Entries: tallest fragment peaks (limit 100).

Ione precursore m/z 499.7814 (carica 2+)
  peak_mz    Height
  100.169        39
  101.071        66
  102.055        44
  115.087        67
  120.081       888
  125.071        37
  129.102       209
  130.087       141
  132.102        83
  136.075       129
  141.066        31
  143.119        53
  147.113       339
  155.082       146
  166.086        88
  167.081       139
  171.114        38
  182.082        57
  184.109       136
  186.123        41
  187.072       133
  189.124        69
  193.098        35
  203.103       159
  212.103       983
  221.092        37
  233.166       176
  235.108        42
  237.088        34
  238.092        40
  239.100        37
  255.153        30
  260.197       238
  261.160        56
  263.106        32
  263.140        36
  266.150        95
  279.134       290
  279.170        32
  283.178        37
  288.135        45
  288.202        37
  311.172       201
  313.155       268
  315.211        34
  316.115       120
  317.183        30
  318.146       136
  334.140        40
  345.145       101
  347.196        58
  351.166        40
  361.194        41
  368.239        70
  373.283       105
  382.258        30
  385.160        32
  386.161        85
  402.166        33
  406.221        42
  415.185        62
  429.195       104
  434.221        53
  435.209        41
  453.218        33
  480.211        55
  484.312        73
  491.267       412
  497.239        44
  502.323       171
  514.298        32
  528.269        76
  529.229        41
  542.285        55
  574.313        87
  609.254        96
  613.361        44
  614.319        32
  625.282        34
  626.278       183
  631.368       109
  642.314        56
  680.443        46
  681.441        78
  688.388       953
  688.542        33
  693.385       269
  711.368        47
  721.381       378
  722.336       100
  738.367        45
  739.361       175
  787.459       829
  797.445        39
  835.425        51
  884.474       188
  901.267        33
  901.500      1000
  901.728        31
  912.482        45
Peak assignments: 102.06 [imm(E)]; 129.10 [y1-H2O]; 130.09 [y1-NH3]; 147.11 [y1]; 184.11 [a2]; 187.07 [internal-GE]; 212.10 [b2]; 260.20 [y2]; 283.18 [a3]; 311.17 [b3]; 316.12 [internal-GEE]; 351.17 [b4-NH3]; 373.28 [y3]; 415.19 [internal-VGEE]; 429.20 [internal-GEEI]; 480.21 [b5-NH3]; 484.31 [y4-H2O]; 491.27 [prec-NH3²⁺]; 497.24 [b5]; 502.32 [y4]; 609.25 [b6-NH3]; 613.36 [y5-H2O]; 626.28 [b6]; 631.37 [y5]; 688.39 [y6]; 711.37 [a7]; 722.34 [b7-NH3]; 739.36 [b7]; 787.46 [y7]; 835.43 [b8-NH3]; 884.47 [y8-NH3]; 901.50 [y8]
Top hit: PNVGEEILK (firm)
Intensity explained: 56%
Backbone bonds with an ion: 8 of 8
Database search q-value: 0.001
Cleavage: one end was not made by the enzyme
Order taken from the database: none

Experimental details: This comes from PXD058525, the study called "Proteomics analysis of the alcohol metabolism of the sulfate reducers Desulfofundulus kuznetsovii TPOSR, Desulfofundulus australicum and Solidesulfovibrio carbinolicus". Conditions of this sample: organism: Desulfofundulus kuznetsovii; strain: TPOSR; material: cells; genotype: wild type; treatment: electron donor: lactate (control); dose: 20 mM; time: mid-exponential phase; setting: 55 °C. For digestion, trypsin was used. Acquisition: HCD on Orbitrap Exploris 480.